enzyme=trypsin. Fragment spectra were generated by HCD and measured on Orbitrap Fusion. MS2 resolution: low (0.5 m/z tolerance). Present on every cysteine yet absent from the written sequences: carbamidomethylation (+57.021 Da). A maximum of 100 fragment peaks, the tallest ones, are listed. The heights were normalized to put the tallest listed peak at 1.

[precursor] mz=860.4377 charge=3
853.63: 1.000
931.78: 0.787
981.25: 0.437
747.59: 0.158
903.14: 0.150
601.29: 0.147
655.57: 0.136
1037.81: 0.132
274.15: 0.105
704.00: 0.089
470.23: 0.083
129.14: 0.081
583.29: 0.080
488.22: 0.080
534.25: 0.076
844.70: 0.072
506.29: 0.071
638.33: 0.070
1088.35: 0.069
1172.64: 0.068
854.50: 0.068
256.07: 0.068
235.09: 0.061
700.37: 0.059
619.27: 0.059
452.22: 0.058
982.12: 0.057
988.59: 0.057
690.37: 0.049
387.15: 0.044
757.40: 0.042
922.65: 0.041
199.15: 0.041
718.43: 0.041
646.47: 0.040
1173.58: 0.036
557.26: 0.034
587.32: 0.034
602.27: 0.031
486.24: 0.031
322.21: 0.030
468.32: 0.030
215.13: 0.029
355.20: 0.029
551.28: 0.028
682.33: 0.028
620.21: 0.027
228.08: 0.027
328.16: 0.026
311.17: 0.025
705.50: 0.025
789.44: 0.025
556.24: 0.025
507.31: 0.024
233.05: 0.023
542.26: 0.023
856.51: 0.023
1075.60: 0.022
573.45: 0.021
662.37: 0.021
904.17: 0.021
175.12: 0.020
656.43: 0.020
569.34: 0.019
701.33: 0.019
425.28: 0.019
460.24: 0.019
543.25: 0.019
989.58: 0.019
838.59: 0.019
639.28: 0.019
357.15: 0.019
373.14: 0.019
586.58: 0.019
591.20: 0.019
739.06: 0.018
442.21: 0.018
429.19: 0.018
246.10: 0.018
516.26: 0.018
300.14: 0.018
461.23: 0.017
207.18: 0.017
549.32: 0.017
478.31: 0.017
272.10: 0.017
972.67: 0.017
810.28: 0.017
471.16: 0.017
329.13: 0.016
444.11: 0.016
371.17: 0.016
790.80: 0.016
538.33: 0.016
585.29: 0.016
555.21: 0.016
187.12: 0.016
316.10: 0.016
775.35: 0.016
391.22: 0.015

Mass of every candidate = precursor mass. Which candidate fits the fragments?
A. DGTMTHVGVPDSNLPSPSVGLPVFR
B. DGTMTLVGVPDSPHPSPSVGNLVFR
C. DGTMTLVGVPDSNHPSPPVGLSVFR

B. Compare the matched b and y ions: 12 for A, 24 for B and 19 for C.

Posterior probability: 99%
Labelled peaks: 175.12 (y1) | 256.07 (b3-18) | 274.15 (b3) | 322.21 (y2) | 387.15 (b4-18) | 488.22 (b5-18) | 506.29 (b5) | 507.31 (b5+i) | 534.25 (y4) | 601.29 (b6-18) | 602.27 (b6-18+i) | 619.27 (b6) | 620.21 (b6+i) | 655.57 (y12^2) | 690.37 (a7) | 700.37 (b7-18) | 701.33 (b7-18+i) | 704.00 (y13^2) | 705.50 (y6) | 718.43 (b7) | 747.59 (y14^2) | 757.40 (b8-18) | 853.63 (y16^2) | 856.51 (b9-18) | 903.14 (y17^2) | 931.78 (y18^2) | 981.25 (y19^2) | 988.59 (y9) | 989.58 (y9+i) | 1037.81 (y20^2) | 1075.60 (y10) | 1172.64 (y11)